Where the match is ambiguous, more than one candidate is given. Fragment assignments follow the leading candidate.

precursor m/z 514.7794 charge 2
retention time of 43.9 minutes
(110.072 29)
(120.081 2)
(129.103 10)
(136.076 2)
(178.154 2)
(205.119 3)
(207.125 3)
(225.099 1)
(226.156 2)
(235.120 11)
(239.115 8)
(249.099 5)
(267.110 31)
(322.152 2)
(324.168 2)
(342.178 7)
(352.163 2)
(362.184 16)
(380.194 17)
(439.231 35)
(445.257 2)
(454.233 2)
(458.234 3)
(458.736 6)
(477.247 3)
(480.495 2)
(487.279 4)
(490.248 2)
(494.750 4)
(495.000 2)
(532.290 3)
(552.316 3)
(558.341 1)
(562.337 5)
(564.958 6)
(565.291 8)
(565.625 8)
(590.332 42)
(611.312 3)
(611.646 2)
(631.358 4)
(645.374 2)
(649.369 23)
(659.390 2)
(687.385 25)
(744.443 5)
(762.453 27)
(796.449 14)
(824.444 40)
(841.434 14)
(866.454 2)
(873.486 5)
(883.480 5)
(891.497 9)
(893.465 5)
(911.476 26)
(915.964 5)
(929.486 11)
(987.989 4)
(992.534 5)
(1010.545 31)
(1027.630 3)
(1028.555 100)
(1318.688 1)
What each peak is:
205.119,y2
342.178,y3
439.231,y4
552.316,y5
649.369,y6
762.453,y7
891.497,y8
267.110,b2
380.194,b3
477.247,b4
590.332,b5
687.385,b6
824.444,b7
911.476,b8
324.168,y3-H2O
631.358,y6-H2O
744.443,y7-H2O
873.486,y8-H2O
249.099,b2-H2O
362.184,b3-H2O
893.465,b8-H2O
239.115,a2
562.337,a5
659.390,a6
796.449,a7
883.480,a8
1028.555,precursor
207.125,internal-PH-CO
225.099,internal-HS
235.120,internal-PH
322.152,internal-PHS
445.257,internal-PLPH
532.290,internal-PLPHS
110.072,immonium H
Candidates, best first:
#1 HELPLPHSV [99%]
Chemical formula: C47H73N13O13; Monoisotopic mass: 1027.5451 Da; Precursor mass error: -0.8 ppm; Share of listed intensity explained: 78%; Backbone bonds with an ion: 8 of 8; From protein: Endothelial PAS domain-containing protein 1 (EPAS1, Q99814); Residues: 39-47; Neutral mass: 1027.544 Da

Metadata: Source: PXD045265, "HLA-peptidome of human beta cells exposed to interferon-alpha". Organism: Homo sapiens. Sample details: strain: ECN90 beta-cell line; material: pancreatic beta cells; treatment: interferon-alpha; fraction: odd HPLC fractions pool. Undigested sample; no protease applied. The instrument in this experiment was Q Exactive HF.